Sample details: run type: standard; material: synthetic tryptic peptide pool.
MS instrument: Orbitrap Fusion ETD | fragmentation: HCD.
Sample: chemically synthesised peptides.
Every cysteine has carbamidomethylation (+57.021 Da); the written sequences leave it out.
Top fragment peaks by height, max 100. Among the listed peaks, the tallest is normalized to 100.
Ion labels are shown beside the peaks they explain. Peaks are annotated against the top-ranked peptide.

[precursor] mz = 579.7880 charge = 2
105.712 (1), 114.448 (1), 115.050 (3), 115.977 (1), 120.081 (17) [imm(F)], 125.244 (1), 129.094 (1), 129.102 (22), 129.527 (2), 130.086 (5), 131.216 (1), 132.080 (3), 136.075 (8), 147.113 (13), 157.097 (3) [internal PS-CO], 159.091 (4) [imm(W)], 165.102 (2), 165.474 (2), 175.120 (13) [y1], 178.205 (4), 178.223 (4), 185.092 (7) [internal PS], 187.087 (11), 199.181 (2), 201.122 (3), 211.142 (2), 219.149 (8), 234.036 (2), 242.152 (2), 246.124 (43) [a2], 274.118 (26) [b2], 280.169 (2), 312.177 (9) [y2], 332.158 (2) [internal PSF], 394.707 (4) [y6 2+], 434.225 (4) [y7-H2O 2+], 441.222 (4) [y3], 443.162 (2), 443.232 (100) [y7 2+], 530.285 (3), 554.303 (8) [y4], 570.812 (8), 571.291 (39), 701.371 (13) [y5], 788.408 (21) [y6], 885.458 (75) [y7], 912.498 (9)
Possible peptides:
- SWPSFLEHR - 0.99
Mods: none; Calculated mass: 1157.5618 Da; Intensity explained: 68%; Order not shown by the fragments: S1-W2